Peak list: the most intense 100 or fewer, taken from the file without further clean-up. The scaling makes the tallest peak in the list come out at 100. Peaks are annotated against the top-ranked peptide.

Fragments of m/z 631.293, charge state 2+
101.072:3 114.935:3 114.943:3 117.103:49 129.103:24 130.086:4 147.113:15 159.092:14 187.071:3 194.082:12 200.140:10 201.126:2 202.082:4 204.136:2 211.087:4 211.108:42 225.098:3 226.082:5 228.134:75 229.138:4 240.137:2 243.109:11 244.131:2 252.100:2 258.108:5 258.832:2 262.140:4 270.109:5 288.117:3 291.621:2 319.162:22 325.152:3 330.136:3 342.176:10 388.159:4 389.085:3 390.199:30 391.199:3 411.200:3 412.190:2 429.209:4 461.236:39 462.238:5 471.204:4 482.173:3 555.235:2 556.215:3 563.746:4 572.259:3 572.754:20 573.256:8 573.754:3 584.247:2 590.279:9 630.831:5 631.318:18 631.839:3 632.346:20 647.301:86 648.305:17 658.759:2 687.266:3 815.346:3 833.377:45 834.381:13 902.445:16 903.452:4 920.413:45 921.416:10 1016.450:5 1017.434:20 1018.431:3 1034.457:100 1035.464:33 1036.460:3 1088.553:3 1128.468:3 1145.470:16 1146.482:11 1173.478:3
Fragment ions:
147.113  y1 +K
262.140  y2 +D
319.162  y3 +G
390.199  y4 +A
461.236  y5 +A
590.279  y6 +E
647.301  y7 +G
833.377  y8 +W
920.413  y9 +S
1034.457  y10 +N
228.134  b2 +VQ
342.176  b3 +N
429.209  b4 +S
129.103  y1-H2O
130.086  y1-NH3
244.131  y2-H2O
1016.450  y10-H2O
1017.434  y10-NH3
572.754  y11-H2O++
211.108  b2-NH3
325.152  b3-NH3
411.200  b4-H2O
200.140  a2
187.071  int GE
202.082  int NS
243.109  int QN
258.108  int GEA
388.159  int NSW
101.072  immonium Q
159.092  immonium W
229.138  b2 iso1
391.199  y4 iso1
462.238  y5 iso1
573.256  y11-H2O++ iso1
573.754  y11-H2O++ iso2
648.305  y7 iso1
834.381  y8 iso1
921.416  y9 iso1
1018.431  y10-NH3 iso1
1035.464  y10 iso1
1036.460  y10 iso2
ID: VQNSWGEAAGDK, 99%
Formula: C53H80N16O20
Calculated monoisotopic mass: 1260.5735 Da
Cleavages seen: 10 of 11
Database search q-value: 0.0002
Measured neutral mass: 1260.571 Da
Order not fixed by the main ion series: V1-Q2

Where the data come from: The sample originates from Verticillium dahliae JR2. Conditions of this sample: strain: JR2; material: vegetative mycelium; medium: potato dextrose medium; time: 72 h growth; extract: GFP-Trap affinity pull-down eluate. For digestion, trypsin was used. Fragmentation by HCD; spectra measured on Q Exactive HF.